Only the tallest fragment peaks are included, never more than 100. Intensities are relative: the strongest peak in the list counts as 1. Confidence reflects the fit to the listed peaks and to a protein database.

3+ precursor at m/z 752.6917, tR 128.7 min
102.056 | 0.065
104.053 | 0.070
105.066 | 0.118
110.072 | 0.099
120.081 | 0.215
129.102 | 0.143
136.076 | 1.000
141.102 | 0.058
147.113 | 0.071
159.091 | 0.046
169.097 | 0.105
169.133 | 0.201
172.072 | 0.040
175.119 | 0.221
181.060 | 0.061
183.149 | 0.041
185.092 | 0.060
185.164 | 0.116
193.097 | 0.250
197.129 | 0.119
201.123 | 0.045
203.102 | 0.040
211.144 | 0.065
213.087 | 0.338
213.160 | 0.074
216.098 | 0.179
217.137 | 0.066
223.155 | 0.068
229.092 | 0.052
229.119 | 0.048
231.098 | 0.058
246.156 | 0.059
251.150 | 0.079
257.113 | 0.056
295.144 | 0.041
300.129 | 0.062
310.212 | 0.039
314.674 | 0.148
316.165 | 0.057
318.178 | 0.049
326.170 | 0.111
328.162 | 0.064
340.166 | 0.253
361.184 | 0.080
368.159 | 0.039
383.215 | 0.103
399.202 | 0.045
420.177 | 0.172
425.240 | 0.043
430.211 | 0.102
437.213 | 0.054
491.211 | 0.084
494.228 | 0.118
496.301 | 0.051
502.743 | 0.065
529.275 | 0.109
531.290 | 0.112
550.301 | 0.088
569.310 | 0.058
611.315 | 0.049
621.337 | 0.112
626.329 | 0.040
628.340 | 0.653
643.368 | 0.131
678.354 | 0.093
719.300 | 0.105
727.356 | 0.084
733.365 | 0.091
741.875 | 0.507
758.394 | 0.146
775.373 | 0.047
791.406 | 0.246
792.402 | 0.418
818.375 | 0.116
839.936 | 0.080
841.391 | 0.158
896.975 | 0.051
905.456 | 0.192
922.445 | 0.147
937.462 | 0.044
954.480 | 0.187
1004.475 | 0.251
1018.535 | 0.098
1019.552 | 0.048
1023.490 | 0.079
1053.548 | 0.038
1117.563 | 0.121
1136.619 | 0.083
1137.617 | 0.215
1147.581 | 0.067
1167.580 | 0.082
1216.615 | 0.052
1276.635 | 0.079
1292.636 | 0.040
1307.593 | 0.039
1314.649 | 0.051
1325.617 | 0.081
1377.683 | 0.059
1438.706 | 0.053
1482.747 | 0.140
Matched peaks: y(1) +R (175.12), y(3) +AD (361.18), y(5) +GI (531.29), y(6) +P (628.34), y(6)++ (314.67), y(7) +Y (791.41), y(8) +M (922.45), y(9) +T (1023.49), y(13) (1325.62), y(14) +L (1438.71), b(2) +(+27.99)-DL (257.11), b(3) +Y (420.18), b(4) +A (491.21), b(6) +NN (719.30), b(7) +V (818.38), y(6)-NH3 (611.32), a(2) (229.12), GGT internal (216.10), ANN internal (300.13), NNV internal (328.16), ANNV internal (399.20), Imm-M (104.05), Imm-Y (136.08)
Shortlist:
- (+27.99)-DLYANNVLSGGTTMYPGIADR	fairly high
Mods: formylation on the N-terminus | Molecular formula: C97H150N26O34S | Mass error: +0.2 ppm | Intensity explained: 33% | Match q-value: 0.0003 | Neutral mass: 2255.053 Da | Stretches of unproven order: D1-L2, S9-T12, G17-I18, A19-D20

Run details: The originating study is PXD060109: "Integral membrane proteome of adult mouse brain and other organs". This sample is of Mus musculus origin. Sample details: genotype: wild type; material: heart; extract: integral membrane fraction (carbonate-extracted); time: adult. The protease here was trypsin.